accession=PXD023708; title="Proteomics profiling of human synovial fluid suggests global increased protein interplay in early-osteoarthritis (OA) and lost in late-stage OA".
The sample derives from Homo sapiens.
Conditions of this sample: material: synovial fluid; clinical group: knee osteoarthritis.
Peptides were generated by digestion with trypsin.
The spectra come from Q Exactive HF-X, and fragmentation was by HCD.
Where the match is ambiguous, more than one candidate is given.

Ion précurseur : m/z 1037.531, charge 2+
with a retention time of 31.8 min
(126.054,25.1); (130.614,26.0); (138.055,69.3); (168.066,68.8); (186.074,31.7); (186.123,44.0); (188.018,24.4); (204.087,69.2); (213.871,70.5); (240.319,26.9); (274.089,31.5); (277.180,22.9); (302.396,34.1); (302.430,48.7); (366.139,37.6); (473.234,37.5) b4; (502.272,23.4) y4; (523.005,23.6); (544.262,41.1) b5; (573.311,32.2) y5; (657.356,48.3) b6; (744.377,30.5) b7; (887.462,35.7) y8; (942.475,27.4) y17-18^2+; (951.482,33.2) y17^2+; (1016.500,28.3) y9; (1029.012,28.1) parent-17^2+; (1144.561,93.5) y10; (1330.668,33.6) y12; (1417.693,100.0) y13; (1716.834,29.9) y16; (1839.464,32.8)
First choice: TAK[+57.0215]DALSSVQESQVAQQAR
Match confidence: 70%
Observed mass: 2073.047 Da